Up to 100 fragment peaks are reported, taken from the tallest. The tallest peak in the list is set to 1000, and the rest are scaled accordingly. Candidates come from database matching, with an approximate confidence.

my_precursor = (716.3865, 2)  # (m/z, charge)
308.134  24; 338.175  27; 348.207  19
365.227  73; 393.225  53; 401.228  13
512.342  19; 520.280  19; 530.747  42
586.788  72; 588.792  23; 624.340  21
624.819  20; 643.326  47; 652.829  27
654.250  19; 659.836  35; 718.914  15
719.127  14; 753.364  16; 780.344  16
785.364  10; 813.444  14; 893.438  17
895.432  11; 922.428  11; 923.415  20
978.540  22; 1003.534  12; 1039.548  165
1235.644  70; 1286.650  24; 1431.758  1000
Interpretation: IAAHPESESHILK, probability 0.99
Modifications: none
Mass error: +4.7 ppm
Matched intensity: 75%
Bonds covered: 6 of 12
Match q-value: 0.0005
Protein's organism: Flavobacterium johnsoniae
Order not fixed by the main ion series: A2-H4, P5-E6, S7-S9, H10-I11
Ions assigned: 813.444 [y7] | 1039.548 [y9] | 520.280 [y9^2] | 659.836 [y12^2] | 393.225 [b4] | 922.428 [b9] | 586.788 [b11^2] | 643.326 [b12^2] | 365.227 [a4] | 1431.758 [precursor]

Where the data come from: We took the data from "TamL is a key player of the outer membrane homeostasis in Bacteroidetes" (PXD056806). Origin (species): Flavobacterium johnsoniae. Conditions of this sample: medium: CYE medium. Proteolysis was carried out with trypsin. MS used: timsTOF Pro.